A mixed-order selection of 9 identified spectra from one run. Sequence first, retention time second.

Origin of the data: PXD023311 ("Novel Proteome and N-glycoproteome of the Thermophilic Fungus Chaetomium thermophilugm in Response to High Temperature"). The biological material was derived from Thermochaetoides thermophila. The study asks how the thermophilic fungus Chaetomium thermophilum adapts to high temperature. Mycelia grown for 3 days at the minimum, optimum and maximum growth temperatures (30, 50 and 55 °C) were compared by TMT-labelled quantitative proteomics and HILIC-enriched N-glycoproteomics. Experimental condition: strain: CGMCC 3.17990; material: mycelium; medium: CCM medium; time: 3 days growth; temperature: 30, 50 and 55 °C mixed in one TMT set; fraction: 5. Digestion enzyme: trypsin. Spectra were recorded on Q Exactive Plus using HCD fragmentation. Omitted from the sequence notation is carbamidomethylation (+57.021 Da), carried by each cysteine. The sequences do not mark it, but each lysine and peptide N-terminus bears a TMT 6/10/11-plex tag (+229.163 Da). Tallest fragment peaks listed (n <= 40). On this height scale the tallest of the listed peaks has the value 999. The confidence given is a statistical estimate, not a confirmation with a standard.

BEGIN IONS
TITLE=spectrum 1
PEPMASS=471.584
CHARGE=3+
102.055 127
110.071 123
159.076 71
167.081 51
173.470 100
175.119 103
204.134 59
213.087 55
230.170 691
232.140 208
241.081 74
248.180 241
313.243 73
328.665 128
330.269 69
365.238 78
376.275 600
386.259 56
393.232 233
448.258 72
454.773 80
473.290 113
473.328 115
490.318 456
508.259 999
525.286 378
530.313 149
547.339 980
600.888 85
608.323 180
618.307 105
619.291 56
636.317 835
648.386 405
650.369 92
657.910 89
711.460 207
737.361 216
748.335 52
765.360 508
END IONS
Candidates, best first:
1) YDQETGNK | 99%
Annotation: 376.275 y1 +K | 490.318 y2 +N | 547.339 y3 +G | 648.386 y4 +T | 393.232 b1 +Y | 508.259 b2 +D | 636.317 b3 +Q | 765.360 b4 +E | 473.290 y2-NH3 | 530.313 y3-NH3 | 618.307 b3-H2O | 619.291 b3-NH3 | 748.335 b4-NH3 | 365.238 a1 | 608.323 a3 | 737.361 a4 | 159.076 internal TG | 102.055 E immonium | 230.170 tag ion
Elution time: 10.7 minutes

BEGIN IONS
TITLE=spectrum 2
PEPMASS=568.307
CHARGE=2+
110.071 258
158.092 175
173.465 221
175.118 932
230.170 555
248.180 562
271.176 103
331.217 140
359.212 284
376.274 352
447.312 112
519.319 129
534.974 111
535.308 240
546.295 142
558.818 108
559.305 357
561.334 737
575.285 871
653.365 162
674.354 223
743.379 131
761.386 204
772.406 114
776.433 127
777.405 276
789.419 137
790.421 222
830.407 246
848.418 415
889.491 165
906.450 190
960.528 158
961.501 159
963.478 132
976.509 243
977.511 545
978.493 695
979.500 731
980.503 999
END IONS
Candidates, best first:
1) ETDVSSLR | 90%
Annotation: 175.118 y1 +R | 561.334 y5 | 777.405 y7 +TD | 359.212 b1 +E | 575.285 b3 +TD | 674.354 b4 +V | 761.386 b5 +S | 848.418 b6 +S | 961.501 b7 +L | 158.092 y1-NH3 | 271.176 y2-NH3 | 743.379 b5-H2O | 830.407 b6-H2O | 331.217 a1 | 559.305 precursor-H2O^2 | 230.170 tag ion
Elution time: 12.3 minutes

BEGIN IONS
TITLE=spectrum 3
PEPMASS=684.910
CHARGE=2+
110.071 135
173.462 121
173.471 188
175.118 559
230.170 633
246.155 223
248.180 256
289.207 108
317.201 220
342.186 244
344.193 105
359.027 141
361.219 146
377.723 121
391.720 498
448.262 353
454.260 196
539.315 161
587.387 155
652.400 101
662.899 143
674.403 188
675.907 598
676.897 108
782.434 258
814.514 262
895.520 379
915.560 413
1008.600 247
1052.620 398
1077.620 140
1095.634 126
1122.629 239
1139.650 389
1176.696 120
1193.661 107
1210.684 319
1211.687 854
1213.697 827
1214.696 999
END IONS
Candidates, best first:
1) SHTQVLISVR | 99%
Annotation: 175.118 y1 +R | 361.219 y3 +SV | 587.387 y5 +LI | 814.514 y7 +QV | 915.560 y8 +T | 1052.620 y9 +H | 317.201 b1 +S | 454.260 b2 +H | 782.434 b5 +TQV | 391.720 b5^2 | 895.520 b6 +L | 448.262 b6^2 | 1008.600 b7 +I | 1095.634 b8 +S | 344.193 y3-NH3 | 1077.620 b8-H2O | 539.315 b8-H2O^2 | 1176.696 b9-H2O | 289.207 a1 | 675.907 precursor-H2O^2 | 110.071 H immonium | 230.170 tag ion
Elution time: 13.4 minutes

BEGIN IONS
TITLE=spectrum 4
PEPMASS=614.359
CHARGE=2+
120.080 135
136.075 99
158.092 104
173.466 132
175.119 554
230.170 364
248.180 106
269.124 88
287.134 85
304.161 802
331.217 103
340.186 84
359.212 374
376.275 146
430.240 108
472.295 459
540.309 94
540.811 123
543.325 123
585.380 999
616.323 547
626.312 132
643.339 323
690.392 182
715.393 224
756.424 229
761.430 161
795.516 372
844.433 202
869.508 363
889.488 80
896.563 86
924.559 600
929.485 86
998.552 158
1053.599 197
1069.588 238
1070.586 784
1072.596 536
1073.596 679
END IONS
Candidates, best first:
1) EILPLEER | 99%
Annotation: 175.119 y1 +R | 304.161 y2 +E | 643.339 y5 +PLE | 756.424 y6 +L | 869.508 y7 +I | 359.212 b1 +E | 472.295 b2 +I | 585.380 b3 +L | 795.516 b5 +PL | 924.559 b6 +E | 1053.599 b7 +E | 158.092 y1-NH3 | 287.134 y2-NH3 | 626.312 y5-NH3 | 331.217 a1 | 896.563 a6 | 340.186 internal PLE | 230.170 tag ion
Elution time: 22.4 minutes

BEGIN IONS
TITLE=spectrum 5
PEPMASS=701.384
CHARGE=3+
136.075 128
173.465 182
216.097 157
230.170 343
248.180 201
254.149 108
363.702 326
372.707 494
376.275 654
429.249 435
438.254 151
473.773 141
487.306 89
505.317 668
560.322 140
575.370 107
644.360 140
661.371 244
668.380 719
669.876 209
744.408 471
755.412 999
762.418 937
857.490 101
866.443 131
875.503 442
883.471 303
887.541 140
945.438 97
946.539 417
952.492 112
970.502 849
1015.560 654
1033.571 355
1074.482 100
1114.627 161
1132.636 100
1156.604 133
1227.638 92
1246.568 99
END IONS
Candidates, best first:
1) TTQTTIASVSQSYEK | 99%
Annotation: 376.275 y1 +K | 505.317 y2 +E | 668.380 y3 +Y | 755.412 y4 +S | 883.471 y5 +Q | 970.502 y6 +S | 1156.604 y8 +SV | 1227.638 y9 +A | 560.322 b3 +TTQ | 661.371 b4 +T | 762.418 b5 +T | 875.503 b6 +I | 946.539 b7 +A | 1033.571 b8 +S | 1132.636 b9 +V | 487.306 y2-H2O | 866.443 y5-NH3 | 952.492 y6-H2O | 744.408 b5-H2O | 857.490 b6-H2O | 1015.560 b8-H2O | 1114.627 b9-H2O | 216.097 internal SQ | 136.075 Y immonium | 230.170 tag ion
Elution time: 19.7 minutes

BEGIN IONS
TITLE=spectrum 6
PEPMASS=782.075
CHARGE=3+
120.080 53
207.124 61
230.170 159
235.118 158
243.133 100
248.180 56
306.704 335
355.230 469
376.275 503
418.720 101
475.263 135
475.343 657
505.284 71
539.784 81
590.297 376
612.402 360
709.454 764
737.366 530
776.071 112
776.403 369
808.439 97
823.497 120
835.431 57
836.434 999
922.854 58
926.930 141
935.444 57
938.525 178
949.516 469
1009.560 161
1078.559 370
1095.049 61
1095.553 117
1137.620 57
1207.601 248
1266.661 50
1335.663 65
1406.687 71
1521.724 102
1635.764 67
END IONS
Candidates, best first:
1) TGSDFVLEEQADNPHVK | 99%
Annotation: 376.275 y1 +K | 475.343 y2 +V | 612.402 y3 +H | 306.704 y3^2 | 709.454 y4 +P | 355.230 y4^2 | 823.497 y5 +N | 938.525 y6 +D | 1009.560 y7 +A | 505.284 y7^2 | 1137.620 y8 +Q | 1266.661 y9 +E | 590.297 b4 | 737.366 b5 +F | 836.434 b6 +V | 949.516 b7 +L | 1078.559 b8 +E | 1207.601 b9 +E | 1335.663 b10 +Q | 1406.687 b11 +A | 1521.724 b12 +D | 1635.764 b13 +N | 935.444 b15^2 +PH | 926.930 b15-NH3^2 | 808.439 a6 | 776.071 precursor-H2O^3 | 776.403 precursor-NH3^3 | 207.124 internal PH-CO | 235.118 internal PH | 243.133 internal LE | 120.080 F immonium | 230.170 tag ion
Elution time: 19.5 minutes

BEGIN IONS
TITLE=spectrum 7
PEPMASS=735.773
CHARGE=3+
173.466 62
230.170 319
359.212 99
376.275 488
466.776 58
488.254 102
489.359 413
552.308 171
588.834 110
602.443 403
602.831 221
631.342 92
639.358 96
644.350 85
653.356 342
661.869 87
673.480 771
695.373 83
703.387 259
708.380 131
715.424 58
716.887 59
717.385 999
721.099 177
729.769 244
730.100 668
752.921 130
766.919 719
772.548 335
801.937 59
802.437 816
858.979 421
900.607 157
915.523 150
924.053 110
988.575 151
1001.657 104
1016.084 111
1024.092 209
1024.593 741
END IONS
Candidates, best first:
1) EESKGNTTQVALIK | 99%
Annotation: 376.275 y1 +K | 489.359 y2 +I | 602.443 y3 +L | 673.480 y4 +A | 772.548 y5 +V | 900.607 y6 +Q | 1001.657 y7 +T | 924.053 y13^2 | 359.212 b1 +E | 488.254 b2 +E | 466.776 b4^2 +SK | 552.308 b6^2 +GN | 602.831 b7^2 +T | 653.356 b8^2 +T | 717.385 b9^2 +Q | 766.919 b10^2 +V | 802.437 b11^2 +A | 858.979 b12^2 +L | 915.523 b13^2 +I | 644.350 b8-H2O^2 | 708.380 b9-H2O^2 | 729.769 precursor-H2O^3 | 730.100 precursor-NH3^3 | 230.170 tag ion
Elution time: 16.8 minutes

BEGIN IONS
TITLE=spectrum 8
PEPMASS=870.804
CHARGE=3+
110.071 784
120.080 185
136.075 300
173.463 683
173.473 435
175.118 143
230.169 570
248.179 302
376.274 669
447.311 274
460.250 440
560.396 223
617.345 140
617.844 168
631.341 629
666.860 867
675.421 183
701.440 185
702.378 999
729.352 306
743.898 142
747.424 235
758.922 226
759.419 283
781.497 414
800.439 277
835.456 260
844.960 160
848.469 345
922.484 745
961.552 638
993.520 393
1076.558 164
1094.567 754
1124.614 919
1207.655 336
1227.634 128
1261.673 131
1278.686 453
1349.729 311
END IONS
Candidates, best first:
1) QIFETIYHAALTASCDIAK | 98%
Annotation: 376.274 y1 +K | 447.311 y2 +A | 560.396 y3 +I | 675.421 y4 +D | 835.456 y5 +C | 922.484 y6 +S | 993.520 y7 +A | 1094.567 y8 +T | 1207.655 y9 +L | 1278.686 y10 +A | 1349.729 y11 +A | 743.898 y12^2 +H | 747.424 b4 | 848.469 b5 +T | 961.552 b6 +I | 1124.614 b7 +Y | 1261.673 b8 +H | 631.341 b8^2 | 666.860 b9^2 +A | 702.378 b10^2 +A | 758.922 b11^2 +L | 844.960 b13^2 +TA | 1076.558 y8-H2O | 800.439 b12-H2O^2 | 110.071 H immonium | 120.080 F immonium | 136.075 Y immonium | 230.169 tag ion | 759.419 b11^2 13C
Elution time: 35.6 minutes

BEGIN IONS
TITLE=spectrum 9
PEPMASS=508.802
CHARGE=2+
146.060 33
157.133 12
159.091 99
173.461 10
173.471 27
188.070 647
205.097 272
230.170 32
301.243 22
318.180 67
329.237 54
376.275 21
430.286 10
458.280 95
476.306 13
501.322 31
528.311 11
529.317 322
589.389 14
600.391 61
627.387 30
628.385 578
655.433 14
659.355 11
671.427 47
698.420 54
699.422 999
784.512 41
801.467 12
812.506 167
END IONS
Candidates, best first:
1) VEAVALW | 99%
Annotation: 205.097 y1 +W | 318.180 y2 +L | 329.237 b1 +V | 458.280 b2 +E | 529.317 b3 +A | 628.385 b4 +V | 699.422 b5 +A | 812.506 b6 +L | 301.243 a1 | 430.286 a2 | 501.322 a3 | 600.391 a4 | 671.427 a5 | 784.512 a6 | 159.091 W immonium | 230.170 tag ion
Elution time: 34.1 minutes